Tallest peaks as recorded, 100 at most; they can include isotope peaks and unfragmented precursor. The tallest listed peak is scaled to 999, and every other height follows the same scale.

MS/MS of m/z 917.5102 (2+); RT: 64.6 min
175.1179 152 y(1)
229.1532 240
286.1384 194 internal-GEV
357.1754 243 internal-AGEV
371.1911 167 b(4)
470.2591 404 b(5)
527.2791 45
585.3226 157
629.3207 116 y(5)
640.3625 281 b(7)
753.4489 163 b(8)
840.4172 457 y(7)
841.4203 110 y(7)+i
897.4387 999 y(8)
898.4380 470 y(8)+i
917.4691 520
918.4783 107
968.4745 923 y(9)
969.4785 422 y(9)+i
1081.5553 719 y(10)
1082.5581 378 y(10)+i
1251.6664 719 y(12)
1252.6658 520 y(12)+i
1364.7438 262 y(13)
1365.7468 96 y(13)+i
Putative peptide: LAGEVIGILAGPNPEEVR [very strong, 99%]
PTMs: none; Chemical formula: C81H136N22O26; Explained intensity: 88%; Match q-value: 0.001; Precursor neutral mass: 1833.006 Da; Order not fixed by the main ion series: L1-E4, P12-N13, P14-V17

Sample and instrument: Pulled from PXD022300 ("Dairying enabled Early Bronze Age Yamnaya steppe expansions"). Recorded for this sample: organism: Homo sapiens; material: dental calculus (ancient). Cleavage enzyme: trypsin. MS/MS acquired on Q Exactive HF.